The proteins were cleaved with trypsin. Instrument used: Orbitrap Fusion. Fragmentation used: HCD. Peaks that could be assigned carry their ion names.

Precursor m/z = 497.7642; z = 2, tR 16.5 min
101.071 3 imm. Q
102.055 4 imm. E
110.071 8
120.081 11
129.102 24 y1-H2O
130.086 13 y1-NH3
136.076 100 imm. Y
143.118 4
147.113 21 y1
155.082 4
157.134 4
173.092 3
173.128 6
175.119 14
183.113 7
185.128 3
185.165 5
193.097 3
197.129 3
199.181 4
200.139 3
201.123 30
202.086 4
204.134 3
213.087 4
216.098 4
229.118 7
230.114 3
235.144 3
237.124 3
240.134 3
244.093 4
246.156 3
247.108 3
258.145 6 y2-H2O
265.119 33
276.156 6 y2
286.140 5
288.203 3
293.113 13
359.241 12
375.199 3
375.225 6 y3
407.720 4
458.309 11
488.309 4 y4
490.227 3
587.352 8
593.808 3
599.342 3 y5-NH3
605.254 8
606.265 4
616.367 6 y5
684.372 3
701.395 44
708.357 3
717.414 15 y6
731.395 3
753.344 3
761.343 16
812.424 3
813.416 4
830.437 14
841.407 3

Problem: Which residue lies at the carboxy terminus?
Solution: K (lysine).

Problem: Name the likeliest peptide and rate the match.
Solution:
1) GGYTQIVEK (prob. 99%)

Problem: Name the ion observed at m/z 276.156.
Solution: The peak at m/z 276.156 belongs to y2, i.e. the last 2 residues (EK), charge 1+.

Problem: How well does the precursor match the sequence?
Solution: Taking 497.7638 as the calculated m/z, the error equals +0.7 ppm.

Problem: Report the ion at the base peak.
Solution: m/z 136.076 is identified as imm. Y, representing the immonium ion of tyrosine.